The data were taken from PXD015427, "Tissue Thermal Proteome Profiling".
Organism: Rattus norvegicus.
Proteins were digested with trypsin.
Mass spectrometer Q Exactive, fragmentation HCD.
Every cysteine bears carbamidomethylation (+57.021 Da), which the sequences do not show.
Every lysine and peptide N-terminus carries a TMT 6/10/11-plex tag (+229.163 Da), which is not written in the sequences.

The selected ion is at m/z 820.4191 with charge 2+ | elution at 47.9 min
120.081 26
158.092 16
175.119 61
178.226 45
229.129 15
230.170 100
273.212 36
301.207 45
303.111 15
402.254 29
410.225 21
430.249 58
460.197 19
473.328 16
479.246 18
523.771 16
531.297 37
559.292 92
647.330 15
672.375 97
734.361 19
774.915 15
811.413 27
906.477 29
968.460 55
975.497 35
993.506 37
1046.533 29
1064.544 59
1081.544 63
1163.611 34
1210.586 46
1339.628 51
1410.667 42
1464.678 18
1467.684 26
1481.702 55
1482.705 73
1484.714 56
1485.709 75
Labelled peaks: 120.081 is imm. F, 158.092 is y1-NH3, 175.119 is y1, 229.129 is y2-NH3, 230.170 is tag ion, 273.212 is a1, 301.207 is b1, 303.111 is int(CAA), 402.254 is a2, 430.249 is b2, 460.197 is y4-NH3, 531.297 is a3, 559.292 is b3, 647.330 is y6, 672.375 is b4, 734.361 is y7, 811.413 is precursor-H2O^2, 906.477 is b6, 968.460 is y9, 975.497 is b7-H2O, 993.506 is b7, 1046.533 is b8-H2O, 1064.544 is b8, 1081.544 is y10, 1163.611 is b9, 1210.586 is y11, 1339.628 is y12
Peptide: AEELFSSAVCAAR
Estimated probability: 0.99
Molecular formula: C67[13C]4H115N18[15N]O23S
Calculated monoisotopic mass: 1638.8238 Da
Mass error: -0.1 ppm
Intensity explained: 71%
Bond coverage: 9 of 12
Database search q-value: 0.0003
Protein match: Chronophin (Pdxp, Q8VD52)
Measured neutral mass: 1638.824 Da
Residues the ladder does not order: F5-S6, C10-A12